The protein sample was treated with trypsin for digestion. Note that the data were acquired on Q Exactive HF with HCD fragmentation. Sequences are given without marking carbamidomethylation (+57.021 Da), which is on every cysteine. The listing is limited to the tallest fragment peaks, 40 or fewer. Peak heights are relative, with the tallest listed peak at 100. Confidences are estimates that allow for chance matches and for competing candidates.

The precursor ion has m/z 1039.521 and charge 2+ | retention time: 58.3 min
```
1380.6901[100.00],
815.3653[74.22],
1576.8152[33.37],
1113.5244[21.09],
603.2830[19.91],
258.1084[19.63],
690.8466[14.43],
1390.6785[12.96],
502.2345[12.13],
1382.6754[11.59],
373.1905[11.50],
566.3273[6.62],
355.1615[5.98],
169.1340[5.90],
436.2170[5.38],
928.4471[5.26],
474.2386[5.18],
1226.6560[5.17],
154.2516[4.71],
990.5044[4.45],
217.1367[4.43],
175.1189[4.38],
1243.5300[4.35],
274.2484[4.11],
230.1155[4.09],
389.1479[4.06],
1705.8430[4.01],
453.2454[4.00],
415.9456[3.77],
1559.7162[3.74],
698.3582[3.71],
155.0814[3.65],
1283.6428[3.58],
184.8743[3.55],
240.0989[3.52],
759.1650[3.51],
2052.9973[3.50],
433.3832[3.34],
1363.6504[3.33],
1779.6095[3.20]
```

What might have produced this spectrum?
1) LMQEPVPGINAIPDENNAR [firm, 99%]

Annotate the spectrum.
[(155.0814, "internal PG"), (175.1189, "y1"), (217.1367, "a2"), (230.1155, "internal QE-CO"), (240.0989, "internal QE-H2O"), (258.1084, "internal QE"), (355.1615, "internal QEP"), (373.1905, "b3"), (389.1479, "internal MQE"), (453.2454, "internal PGINA"), (474.2386, "y4"), (502.2345, "b4"), (566.3273, "internal PGINAI"), (603.2830, "y5"), (690.8466, "y13++"), (698.3582, "b6"), (815.3653, "y7"), (928.4471, "y8"), (1113.5244, "y10"), (1283.6428, "y12"), (1363.6504, "y13-NH3"), (1380.6901, "y13"), (1576.8152, "y15"), (1705.8430, "y16")]

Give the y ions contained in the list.
y1, y4, y5, y7, y8, y10, y12, y13, y15 and y16.